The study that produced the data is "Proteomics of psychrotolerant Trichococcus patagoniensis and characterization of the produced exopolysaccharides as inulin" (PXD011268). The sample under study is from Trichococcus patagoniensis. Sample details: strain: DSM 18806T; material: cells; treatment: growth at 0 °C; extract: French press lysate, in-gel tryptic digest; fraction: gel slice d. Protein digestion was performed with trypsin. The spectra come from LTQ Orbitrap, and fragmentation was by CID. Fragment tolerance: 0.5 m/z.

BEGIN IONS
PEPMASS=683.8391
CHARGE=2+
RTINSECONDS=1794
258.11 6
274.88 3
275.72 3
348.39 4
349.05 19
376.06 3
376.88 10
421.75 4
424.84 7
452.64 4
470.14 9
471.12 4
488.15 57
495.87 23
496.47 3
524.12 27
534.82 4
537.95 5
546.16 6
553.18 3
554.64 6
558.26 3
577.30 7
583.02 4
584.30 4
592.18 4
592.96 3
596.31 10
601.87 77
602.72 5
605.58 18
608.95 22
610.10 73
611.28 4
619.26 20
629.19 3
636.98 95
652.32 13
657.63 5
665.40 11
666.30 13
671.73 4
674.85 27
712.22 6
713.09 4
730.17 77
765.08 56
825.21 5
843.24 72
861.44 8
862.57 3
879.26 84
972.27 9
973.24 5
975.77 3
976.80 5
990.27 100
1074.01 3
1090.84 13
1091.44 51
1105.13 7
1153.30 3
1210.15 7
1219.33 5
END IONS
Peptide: GVGYFLKNPDQE
Estimated probability: 99%
Modifications: none | Molecular formula: C62H91N15O20 | Theoretical neutral mass: 1365.6565 Da | Bond coverage: 9 of 11 | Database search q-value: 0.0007 | Neutral mass: 1365.664 Da
Explained peaks:
y4: 488.15
y5: 601.87
y6: 730.17
y7: 843.24
y8: 990.27
y9: 1153.30
y9^2: 577.30
y10^2: 605.58
b4: 376.88
b5: 524.12
b6: 636.98
b7: 765.08
b8: 879.26
b10: 1091.44
b11: 1219.33
b11^2: 610.10
y4-H2O: 470.14
y6-H2O: 712.22
y7-H2O: 825.21
y8-H2O: 972.27
b6-H2O: 619.26
b8-H2O: 861.44
a4: 349.05
y8^2 or a5: 495.87
p-H2O^2: 674.85
y5 M+1: 602.72
b8-H2O M+1: 862.57